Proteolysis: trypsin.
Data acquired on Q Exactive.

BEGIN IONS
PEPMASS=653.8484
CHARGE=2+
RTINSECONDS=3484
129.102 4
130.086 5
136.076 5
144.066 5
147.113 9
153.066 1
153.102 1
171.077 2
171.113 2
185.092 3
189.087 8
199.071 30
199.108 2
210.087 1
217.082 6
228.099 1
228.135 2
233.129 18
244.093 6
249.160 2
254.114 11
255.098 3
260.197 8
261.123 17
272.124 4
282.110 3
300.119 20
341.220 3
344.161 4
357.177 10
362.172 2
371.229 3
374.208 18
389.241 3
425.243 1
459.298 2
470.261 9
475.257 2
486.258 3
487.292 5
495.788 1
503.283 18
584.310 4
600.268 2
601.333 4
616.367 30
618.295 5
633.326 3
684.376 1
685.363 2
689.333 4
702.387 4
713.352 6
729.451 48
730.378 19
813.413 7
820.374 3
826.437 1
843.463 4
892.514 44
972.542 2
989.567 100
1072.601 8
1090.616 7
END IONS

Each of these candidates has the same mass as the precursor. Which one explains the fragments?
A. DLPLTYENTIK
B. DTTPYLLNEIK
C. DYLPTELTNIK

DTTPYLLNEIK, listed as B. Tally of matched b and y ions: 2 for A, 10 for B and 2 for C.

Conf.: very strong, 99%
Identified fragments: 147.113 is y1, 260.197 is y2, 389.241 is y3, 503.283 is y4, 616.367 is y5, 729.451 is y6, 892.514 is y7, 989.567 is y8, 1090.616 is y9, 217.082 is b2, 129.102 is y1-H2O, 130.086 is y1-NH3, 371.229 is y3-H2O, 486.258 is y4-NH3, 972.542 is y8-NH3, 1072.601 is y9-H2O, 199.071 is b2-H2O, 300.119 is b3-H2O, 189.087 is a2, 199.108 is internal TP, 233.129 is internal PY-CO, 244.093 is internal NE, 261.123 is internal PY, 341.220 is internal LLN, 344.161 is internal TPY-H2O, 357.177 is internal LNE, 362.172 is internal TPY, 374.208 is internal PYL, 470.261 is internal LLNE, 475.257 is internal TPYL, 487.292 is internal PYLL, 601.333 is internal PYLLN, 730.378 is internal PYLLNE, 136.076 is imm Y
Apparently also in the isolation window: LGGQIVGSISGAVMAGGSQNR (3+), giving 171.113 is b2, 228.135 is b3, 618.295 is y6, 689.333 is y7, 820.374 is y8